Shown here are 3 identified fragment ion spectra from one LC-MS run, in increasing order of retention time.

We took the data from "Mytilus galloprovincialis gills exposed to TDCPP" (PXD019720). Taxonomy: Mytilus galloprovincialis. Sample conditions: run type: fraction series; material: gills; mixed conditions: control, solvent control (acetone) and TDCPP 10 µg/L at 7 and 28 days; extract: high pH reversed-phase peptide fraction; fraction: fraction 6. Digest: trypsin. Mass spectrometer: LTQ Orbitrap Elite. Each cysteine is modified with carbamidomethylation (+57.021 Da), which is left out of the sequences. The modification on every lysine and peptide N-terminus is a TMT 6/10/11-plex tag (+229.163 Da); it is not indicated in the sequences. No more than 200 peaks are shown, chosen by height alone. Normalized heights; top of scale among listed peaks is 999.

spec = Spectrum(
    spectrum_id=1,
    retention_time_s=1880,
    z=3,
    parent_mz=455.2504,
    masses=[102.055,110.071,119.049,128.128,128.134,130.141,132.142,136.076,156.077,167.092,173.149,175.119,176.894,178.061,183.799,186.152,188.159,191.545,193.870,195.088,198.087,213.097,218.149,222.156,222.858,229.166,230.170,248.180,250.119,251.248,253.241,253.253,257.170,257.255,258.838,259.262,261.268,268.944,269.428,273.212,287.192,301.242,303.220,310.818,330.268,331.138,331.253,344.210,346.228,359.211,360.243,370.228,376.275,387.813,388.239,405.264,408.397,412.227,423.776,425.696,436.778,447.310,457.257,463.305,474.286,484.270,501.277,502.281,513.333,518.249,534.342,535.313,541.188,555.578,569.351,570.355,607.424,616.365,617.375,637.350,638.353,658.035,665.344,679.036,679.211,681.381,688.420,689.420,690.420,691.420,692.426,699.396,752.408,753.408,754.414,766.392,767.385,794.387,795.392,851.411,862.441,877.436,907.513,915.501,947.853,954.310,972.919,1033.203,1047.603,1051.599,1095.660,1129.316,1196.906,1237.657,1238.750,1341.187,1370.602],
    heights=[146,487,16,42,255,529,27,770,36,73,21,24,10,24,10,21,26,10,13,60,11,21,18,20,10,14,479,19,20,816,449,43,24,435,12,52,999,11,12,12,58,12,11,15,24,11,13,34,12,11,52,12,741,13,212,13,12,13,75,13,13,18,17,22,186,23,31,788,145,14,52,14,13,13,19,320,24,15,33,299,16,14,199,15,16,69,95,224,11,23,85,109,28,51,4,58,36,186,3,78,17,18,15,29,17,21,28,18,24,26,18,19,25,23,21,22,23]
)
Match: GTNYEGHK, probability 0.99
Formula: C54[13C]8H96N14[15N]2O18; Calculated mass: 1362.7298 Da; Mass error: -0.3 ppm; Cleavages seen: 7 of 7
Fragment assignments: b3 502.281; immonium Y 136.076; y1 376.275; reporter 130.141; immonium H 110.071; intact tag 230.170; y3 570.355; a4 637.350; reporter 128.134; b2 388.239; b4 665.344; b5 794.387; a3 474.286; immonium E 102.055; y2 513.333; y4 699.396; b6 851.411; int GH-CO 167.092; y4-H2O 681.381; int GH 195.088; b1 287.192; a5 766.392; a2 360.243; reporter 128.128; y2²⁺ 257.170; b3-H2O 484.270; a4 M+1 638.353; b2-H2O 370.228; b5 M+1 795.392

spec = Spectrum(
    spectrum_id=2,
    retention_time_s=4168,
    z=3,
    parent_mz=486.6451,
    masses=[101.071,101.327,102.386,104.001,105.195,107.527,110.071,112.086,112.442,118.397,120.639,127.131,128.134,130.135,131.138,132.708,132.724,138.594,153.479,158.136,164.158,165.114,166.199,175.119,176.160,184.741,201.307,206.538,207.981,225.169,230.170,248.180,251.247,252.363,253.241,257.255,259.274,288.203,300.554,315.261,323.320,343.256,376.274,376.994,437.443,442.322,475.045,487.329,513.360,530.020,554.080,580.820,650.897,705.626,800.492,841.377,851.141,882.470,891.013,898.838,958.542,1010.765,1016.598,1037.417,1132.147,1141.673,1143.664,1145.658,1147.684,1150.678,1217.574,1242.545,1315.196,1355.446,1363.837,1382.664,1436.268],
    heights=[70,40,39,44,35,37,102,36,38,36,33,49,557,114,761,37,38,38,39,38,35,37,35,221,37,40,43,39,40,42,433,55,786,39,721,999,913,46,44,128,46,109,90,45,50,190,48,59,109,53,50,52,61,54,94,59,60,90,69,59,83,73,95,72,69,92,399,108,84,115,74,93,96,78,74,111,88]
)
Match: IVAQGDKIR, probability 0.90
Formula: C59[13C]8H118N16[15N]2O17; Calculated mass: 1456.9131 Da; Mass error: +0.2 ppm; Cleavages seen: 5 of 8
Fragment assignments: reporter 131.138; reporter 128.134; intact tag 230.170; y1 175.119; b2 442.322; a1 315.261; reporter 130.135; b3 513.360; b1 343.256; y7 1016.598; immonium Q 101.071; reporter 127.131; y2 288.203; immonium R-NH3 112.086

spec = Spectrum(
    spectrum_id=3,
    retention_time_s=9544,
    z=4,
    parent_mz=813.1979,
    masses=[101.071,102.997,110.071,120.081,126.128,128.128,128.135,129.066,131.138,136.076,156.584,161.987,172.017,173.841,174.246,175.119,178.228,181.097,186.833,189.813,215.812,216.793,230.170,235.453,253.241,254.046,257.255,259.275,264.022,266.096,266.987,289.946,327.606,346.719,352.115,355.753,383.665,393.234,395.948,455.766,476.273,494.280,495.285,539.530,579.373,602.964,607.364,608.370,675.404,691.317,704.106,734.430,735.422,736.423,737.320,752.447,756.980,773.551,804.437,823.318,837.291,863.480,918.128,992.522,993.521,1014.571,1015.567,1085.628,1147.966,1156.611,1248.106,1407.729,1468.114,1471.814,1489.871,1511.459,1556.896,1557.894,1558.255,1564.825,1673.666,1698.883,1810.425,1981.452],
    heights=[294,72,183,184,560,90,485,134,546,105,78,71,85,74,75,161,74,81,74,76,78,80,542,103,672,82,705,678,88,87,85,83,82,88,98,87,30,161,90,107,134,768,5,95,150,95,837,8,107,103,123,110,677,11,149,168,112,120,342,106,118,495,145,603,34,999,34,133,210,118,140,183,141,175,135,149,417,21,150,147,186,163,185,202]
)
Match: YTLQQEPTLDQFGQKPIPANIYAR, probability 0.90
Formula: C143[13C]8H235N35[15N]2O42; Calculated mass: 3248.7599 Da; Mass error: +0.8 ppm; Cleavages seen: 10 of 23
Fragment assignments: y9 1014.571; b3 607.364; b2 494.280; b4 735.422; b6 992.522; reporter 126.128; reporter 131.138; intact tag 230.170; b5 863.480; reporter 128.135; y12 1556.896; y7 804.437; immonium Q 101.071; immonium F 120.081; y1 175.119; b1 393.234; a3 579.373; b2-H2O 476.273; immonium Y 136.076; reporter 128.128; b6 M+1 993.521; y9 M+1 1015.567; y12 M+1 1557.894; b4 M+1 736.423; b3 M+1 608.370; b2 M+1 495.285